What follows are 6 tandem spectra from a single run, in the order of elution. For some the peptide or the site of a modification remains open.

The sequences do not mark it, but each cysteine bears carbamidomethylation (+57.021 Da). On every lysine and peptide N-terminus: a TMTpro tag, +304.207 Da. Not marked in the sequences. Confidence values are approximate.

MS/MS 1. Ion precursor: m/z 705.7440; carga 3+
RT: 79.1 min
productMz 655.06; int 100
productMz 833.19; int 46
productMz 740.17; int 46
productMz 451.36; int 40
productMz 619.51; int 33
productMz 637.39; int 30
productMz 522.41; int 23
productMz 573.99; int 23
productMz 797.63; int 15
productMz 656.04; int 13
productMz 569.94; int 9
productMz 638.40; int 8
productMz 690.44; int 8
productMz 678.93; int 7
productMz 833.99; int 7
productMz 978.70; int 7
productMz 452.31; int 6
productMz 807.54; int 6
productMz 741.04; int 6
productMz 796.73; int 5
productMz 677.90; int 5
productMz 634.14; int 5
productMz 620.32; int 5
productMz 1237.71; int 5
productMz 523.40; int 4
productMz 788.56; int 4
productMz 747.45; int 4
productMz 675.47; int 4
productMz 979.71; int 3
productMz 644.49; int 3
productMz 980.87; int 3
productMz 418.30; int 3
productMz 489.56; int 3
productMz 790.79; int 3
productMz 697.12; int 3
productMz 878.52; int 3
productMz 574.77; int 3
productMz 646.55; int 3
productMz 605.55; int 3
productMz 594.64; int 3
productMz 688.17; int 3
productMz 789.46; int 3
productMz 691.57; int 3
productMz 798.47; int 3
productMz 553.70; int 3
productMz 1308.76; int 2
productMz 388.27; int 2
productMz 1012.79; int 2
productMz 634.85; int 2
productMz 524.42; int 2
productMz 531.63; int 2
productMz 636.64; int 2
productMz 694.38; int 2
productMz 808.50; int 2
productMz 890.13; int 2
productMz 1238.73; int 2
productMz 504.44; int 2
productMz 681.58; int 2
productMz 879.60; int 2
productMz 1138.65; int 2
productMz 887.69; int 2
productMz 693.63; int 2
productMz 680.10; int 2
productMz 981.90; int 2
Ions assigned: b1 = 418.30, y1 = 451.36, y1 iso1 = 452.31, y2-H2O = 504.44, y2 = 522.41, y2 iso1 = 523.40, b8++ = 619.51, y3 = 637.39, y3 iso1 = 638.40, b3 = 644.49, b9++ = 655.06, y4-H2O = 690.44, y4-H2O iso1 = 691.57, b11++ = 740.17, b12++ or b5-H2O = 797.63, y5 = 807.54, y5 iso1 = 808.50, b13++ = 833.19, y6 = 878.52, b6 = 978.70, b6 iso1 = 979.71, b7 = 1138.65, b8 = 1237.71, b8 iso1 = 1238.73, b9 = 1308.76
What it could be:
1. ILLGNYCVAVADAK - 0.99

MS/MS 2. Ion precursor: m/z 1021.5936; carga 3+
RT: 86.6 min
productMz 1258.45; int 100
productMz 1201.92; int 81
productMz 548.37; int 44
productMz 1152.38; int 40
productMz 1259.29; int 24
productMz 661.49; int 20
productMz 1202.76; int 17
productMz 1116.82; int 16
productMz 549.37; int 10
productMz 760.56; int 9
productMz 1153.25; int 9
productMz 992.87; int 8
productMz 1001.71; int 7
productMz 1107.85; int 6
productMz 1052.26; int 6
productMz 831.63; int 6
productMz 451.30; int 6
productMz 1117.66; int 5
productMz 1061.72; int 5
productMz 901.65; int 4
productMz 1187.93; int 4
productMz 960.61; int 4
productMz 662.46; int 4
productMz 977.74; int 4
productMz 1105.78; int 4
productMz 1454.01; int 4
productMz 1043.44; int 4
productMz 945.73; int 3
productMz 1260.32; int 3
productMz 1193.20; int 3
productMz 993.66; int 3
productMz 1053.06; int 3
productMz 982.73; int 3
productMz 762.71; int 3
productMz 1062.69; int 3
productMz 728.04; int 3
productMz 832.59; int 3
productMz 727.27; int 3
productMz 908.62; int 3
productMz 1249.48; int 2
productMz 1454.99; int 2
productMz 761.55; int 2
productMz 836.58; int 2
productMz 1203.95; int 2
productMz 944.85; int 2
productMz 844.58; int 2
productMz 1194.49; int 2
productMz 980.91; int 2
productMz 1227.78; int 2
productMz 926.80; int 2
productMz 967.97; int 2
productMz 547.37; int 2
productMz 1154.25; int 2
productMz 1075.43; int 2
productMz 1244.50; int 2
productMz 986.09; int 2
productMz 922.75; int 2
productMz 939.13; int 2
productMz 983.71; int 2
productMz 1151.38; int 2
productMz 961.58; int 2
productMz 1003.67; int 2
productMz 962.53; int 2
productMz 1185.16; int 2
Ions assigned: y1 = 451.30, y2 = 548.37, y2 iso1 = 549.37, y3 = 661.49, y3 iso1 = 662.46, y4 = 760.56, y4 iso1 = 761.55, y5 = 831.63, y5 iso1 = 832.59, b2 = 836.58, b9++ = 844.58, b10++ = 901.65, y6 = 960.61, y6 iso1 = 961.58, b13++ = 1052.26, y7 = 1061.72, b14++ = 1116.82, b15++ = 1152.38, b16++ = 1201.92, b17++ = 1258.45, b7 = 1454.01, b7 iso1 = 1454.99
What it could be:
1. VKPEYLDAYNSLTEAVLPK - 0.99

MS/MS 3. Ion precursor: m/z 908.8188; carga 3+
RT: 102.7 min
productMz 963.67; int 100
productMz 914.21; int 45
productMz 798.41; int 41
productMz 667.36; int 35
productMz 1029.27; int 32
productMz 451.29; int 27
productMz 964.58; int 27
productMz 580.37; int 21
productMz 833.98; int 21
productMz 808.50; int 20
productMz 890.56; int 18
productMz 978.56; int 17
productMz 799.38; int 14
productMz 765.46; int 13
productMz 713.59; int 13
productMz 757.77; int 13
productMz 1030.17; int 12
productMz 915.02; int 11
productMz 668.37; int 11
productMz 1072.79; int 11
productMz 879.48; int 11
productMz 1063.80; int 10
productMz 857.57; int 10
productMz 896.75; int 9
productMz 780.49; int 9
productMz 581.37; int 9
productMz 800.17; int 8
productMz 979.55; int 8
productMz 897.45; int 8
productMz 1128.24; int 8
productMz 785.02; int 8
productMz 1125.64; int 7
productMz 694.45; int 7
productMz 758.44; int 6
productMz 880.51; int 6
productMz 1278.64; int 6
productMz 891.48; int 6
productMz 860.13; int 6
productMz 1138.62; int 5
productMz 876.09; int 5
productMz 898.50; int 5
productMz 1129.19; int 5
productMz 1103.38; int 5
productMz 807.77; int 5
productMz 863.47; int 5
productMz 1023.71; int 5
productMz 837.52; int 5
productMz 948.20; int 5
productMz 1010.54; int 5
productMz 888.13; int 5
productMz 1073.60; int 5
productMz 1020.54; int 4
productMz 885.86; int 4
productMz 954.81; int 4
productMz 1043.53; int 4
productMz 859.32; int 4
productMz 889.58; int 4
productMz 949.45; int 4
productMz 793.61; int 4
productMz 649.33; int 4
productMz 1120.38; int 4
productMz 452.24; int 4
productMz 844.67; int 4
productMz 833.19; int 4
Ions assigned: y1 = 451.29, y1 iso1 = 452.24, y2 = 580.37, y3-H2O = 649.33, y3 = 667.36, y3 iso1 = 668.37, b3 = 694.45, b10++ = 713.59, b4 = 765.46, y4-H2O = 780.49, y4 = 798.41, y4 iso1 = 799.38, b12++ = 857.57, b5 = 879.48, y5 = 897.45, y5 iso1 = 898.50, b13++ = 914.21, b14++ = 963.67, b6 = 978.56, b6 iso1 = 979.55, y6 = 1010.54, b15++ = 1029.27, b16-H2O++ or y16-NH3++ = 1063.80, b16++ = 1072.79, y7 = 1138.62, b9 = 1278.64
What it could be:
1. YILANVGDQFCQLVMSEK selected as M+1 - 0.99

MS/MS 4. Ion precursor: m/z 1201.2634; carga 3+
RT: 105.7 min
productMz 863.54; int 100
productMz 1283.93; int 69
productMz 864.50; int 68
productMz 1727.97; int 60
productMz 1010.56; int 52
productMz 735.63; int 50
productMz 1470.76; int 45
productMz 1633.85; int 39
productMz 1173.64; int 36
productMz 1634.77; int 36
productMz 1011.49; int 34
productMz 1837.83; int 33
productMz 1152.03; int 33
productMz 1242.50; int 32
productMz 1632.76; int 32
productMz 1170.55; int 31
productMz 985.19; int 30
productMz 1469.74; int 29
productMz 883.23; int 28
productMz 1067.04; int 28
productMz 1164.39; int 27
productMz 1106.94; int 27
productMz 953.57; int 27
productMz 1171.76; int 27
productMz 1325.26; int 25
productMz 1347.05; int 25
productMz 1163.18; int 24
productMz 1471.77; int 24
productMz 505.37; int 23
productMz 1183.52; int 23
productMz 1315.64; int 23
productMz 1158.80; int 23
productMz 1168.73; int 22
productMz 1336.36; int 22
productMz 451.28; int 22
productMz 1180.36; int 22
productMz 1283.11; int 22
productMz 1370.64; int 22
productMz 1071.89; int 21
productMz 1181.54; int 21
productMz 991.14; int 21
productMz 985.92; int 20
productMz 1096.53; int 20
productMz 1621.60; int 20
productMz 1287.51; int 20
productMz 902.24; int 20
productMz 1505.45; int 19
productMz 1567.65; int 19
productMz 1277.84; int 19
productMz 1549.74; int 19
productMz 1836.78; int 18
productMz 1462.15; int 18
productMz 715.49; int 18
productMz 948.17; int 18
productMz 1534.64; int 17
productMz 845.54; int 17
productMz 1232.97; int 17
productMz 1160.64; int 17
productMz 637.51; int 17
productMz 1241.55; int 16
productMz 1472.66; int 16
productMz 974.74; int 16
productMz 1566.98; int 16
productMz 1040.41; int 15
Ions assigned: y1 = 451.28, b2 = 505.37, y3 = 637.51, b4 = 715.49, y5 = 863.54, y5 iso1 = 864.50, y13++ = 883.23, y15++ = 985.19, b15++ = 991.14, y6 = 1010.56, y6 iso1 = 1011.49, y7 = 1170.55, y18++ or b18++ = 1180.36, y8 = 1241.55, b8 = 1242.50, y9 = 1370.64, b10 = 1469.74, b11 = 1632.76, b11 iso1 = 1633.85, b13 = 1836.78
What it could be:
1. SLPIGCYFNIYGFGSSYEACFPESVK selected as M+1 - 0.98

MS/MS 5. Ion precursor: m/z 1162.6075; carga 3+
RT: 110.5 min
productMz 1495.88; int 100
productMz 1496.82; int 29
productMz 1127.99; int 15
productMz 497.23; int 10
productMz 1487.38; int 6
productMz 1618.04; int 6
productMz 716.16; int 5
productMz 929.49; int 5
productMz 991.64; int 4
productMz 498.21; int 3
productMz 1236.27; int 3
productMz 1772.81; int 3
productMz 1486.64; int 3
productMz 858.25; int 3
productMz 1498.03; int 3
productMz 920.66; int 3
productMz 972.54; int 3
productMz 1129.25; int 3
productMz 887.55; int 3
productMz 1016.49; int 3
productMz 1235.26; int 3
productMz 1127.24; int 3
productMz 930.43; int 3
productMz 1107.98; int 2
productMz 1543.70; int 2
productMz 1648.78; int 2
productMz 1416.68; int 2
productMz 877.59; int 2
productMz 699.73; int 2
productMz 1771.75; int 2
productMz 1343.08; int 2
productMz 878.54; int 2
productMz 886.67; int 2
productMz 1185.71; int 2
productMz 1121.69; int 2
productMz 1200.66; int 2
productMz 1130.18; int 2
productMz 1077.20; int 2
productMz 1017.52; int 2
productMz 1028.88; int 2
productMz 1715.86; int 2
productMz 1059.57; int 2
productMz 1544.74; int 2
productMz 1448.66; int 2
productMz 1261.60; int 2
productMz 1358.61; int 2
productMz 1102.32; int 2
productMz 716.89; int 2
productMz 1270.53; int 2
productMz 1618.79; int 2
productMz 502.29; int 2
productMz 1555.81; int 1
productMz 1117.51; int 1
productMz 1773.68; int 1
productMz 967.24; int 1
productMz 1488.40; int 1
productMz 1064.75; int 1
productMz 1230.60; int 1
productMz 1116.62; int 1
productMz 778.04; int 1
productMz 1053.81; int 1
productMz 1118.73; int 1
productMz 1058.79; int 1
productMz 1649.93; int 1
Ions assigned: y4 = 497.23, y4 iso1 = 498.21, y13++ = 858.25, b13-H2O++ = 877.59, y5 = 929.49, y5 iso1 = 930.43, y6 = 1016.49, y6 iso1 = 1017.52, b11 = 1543.70, b11 iso1 = 1544.74, b13 = 1771.75
What it could be:
1. MFM[+15.9949]SELSGNIIDICPVGALTSKPYAF - 0.45
2. M[+15.9949]FMSELSGNIIDICPVGALTSKPYAF - 0.45

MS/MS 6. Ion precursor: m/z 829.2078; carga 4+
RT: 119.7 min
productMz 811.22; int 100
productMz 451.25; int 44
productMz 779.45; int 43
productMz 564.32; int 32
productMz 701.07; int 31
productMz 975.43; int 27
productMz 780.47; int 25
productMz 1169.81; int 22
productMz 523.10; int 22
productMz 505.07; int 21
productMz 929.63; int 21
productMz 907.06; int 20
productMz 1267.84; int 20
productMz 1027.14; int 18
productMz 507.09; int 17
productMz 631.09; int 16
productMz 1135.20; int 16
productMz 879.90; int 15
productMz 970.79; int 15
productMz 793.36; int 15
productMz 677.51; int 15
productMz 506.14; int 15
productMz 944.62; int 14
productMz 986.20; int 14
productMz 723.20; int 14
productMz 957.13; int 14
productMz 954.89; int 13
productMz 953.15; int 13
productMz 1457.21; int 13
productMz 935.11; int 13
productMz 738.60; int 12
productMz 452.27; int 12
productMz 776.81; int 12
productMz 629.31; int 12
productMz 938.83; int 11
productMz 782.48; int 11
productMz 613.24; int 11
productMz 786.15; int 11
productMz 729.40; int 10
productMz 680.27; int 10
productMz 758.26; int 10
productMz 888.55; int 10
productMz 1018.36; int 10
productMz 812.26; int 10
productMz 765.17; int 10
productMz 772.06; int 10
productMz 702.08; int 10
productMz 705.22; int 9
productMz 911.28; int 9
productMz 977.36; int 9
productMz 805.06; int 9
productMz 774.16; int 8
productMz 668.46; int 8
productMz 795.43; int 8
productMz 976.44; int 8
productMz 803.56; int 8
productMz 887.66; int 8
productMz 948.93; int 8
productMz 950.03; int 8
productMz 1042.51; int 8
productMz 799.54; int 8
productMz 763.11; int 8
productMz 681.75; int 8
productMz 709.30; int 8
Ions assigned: y1 = 451.25, y2 = 564.32, y3 = 677.51, b3 = 680.27, b10++ = 701.07, b4 = 779.45, b4 iso1 = 780.47, b12++ = 811.22, y14++ = 957.13, b6 = 975.43, b6 iso1 = 976.44, y18++ = 1169.81, y20++ = 1267.84
What it could be:
1. FDLVPVPTNLYGDFFTGDAYVILK selected as M+1 - 0.90

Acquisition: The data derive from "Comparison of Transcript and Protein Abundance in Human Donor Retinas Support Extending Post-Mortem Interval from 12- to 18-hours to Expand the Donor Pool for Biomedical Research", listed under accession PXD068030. Source species: Homo sapiens. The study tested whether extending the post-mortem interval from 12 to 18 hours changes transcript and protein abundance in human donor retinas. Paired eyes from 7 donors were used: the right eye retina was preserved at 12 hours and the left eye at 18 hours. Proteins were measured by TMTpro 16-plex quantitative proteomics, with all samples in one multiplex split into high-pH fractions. Sample conditions: material: retina (macular punch inferior to fovea); mixed in multiplex: post-mortem interval 12 h and 18 h, 7 donors; fraction: high pH fraction 34% acetonitrile. The sample was digested using trypsin. MS instrument: Orbitrap Eclipse | fragmentation: CID. Fragment masses are of low resolution, good to about 0.5 m/z.